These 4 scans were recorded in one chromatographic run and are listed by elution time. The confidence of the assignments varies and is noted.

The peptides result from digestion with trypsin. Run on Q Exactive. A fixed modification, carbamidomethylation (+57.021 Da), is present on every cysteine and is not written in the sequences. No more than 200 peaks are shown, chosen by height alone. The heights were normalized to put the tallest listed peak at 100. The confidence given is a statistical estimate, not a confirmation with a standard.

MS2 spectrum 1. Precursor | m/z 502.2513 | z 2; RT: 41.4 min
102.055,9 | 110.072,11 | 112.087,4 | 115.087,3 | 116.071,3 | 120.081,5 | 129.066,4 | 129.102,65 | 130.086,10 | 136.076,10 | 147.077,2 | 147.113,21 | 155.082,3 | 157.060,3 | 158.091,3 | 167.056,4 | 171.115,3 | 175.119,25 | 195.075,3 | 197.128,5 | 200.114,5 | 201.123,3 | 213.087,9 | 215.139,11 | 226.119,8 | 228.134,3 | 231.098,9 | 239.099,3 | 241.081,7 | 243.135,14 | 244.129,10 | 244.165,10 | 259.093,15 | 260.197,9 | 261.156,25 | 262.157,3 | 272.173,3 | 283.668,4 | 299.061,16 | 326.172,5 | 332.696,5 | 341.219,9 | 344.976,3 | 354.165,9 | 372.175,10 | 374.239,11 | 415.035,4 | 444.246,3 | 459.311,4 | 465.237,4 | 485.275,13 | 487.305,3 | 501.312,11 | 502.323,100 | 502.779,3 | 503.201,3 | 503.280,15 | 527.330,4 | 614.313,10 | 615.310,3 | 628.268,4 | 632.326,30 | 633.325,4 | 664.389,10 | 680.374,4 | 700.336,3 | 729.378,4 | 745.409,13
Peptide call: EEIEEINK
Match confidence: 80%
Peak identities: 147.113 y1, 261.156 y2, 374.239 y3, 632.326 y5, 745.409 y6, 259.093 b2, 372.175 b3, 129.102 y1-H2O, 130.086 y1-NH3, 244.129 y2-NH3, 485.275 y4-H2O, 614.313 y5-H2O, 241.081 b2-H2O, 354.165 b3-H2O, 102.055 a1, 231.098 a2, 262.157 y2 isotope, 633.325 y5 isotope

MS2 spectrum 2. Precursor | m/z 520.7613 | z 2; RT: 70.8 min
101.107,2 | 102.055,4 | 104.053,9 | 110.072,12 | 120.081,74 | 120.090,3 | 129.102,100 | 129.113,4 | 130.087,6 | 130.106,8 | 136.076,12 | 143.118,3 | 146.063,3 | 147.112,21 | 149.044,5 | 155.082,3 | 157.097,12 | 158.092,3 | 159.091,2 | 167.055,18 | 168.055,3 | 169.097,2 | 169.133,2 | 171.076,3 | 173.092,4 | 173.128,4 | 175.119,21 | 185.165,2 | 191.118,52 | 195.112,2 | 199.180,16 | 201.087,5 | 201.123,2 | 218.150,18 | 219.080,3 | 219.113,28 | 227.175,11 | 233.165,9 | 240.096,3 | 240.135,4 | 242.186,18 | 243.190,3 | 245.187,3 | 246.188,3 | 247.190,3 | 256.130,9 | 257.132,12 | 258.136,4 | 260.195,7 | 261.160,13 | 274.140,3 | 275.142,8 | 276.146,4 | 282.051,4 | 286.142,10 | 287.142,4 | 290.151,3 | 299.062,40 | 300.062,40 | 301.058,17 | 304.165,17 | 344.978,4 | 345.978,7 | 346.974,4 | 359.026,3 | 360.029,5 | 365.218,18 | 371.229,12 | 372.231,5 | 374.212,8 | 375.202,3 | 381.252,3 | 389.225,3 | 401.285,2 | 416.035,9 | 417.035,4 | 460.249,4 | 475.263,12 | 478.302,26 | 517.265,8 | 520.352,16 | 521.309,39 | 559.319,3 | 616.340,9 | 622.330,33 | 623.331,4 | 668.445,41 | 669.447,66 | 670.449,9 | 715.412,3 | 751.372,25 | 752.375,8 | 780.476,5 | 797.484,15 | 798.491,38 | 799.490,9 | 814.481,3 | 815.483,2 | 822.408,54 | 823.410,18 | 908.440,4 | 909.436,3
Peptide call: AFAEFTAQR
Match confidence: 90%
Peak identities: 175.119 y1, 374.212 y3, 475.263 y4, 622.330 y5, 751.372 y6, 822.408 y7, 219.113 b2, 290.151 b3, 158.092 y1-NH3, 191.118 a2, 102.055 imm. E, 120.081 imm. F, 129.113 imm. R, 623.331 y5 isotope, 752.375 y6 isotope, 823.410 y7 isotope
Likely interfering peptide: LKEPAVLLR/2 at m/z 519.84, with 242.186 b2, 371.229 b3, 401.285 y3, 668.445 y6, 797.484 y7

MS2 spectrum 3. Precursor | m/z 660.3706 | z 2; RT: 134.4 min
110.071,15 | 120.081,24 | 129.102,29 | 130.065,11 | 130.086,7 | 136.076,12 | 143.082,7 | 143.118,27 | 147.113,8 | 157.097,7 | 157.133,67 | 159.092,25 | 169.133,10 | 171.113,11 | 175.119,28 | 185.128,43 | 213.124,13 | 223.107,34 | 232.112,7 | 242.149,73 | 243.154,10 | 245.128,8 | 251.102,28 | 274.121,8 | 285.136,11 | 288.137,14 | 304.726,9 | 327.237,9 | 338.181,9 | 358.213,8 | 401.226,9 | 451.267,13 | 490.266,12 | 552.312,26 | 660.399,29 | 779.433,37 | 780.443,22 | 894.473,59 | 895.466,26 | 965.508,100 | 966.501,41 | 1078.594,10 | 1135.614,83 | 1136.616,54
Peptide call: none found

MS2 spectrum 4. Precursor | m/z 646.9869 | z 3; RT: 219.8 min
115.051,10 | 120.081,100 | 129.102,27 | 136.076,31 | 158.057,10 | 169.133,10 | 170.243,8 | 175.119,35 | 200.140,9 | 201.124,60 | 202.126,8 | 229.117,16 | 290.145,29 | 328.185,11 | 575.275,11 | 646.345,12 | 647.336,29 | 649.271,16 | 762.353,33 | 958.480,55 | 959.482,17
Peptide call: DIVEMVFFPVINEACR
Match confidence: 90%
Peak identities: 175.119 y1, 649.271 y5, 762.353 y6, 958.480 y8, 229.117 b2, 328.185 b3, 201.124 a2, 120.081 imm. F, 202.126 a2 isotope, 959.482 y8 isotope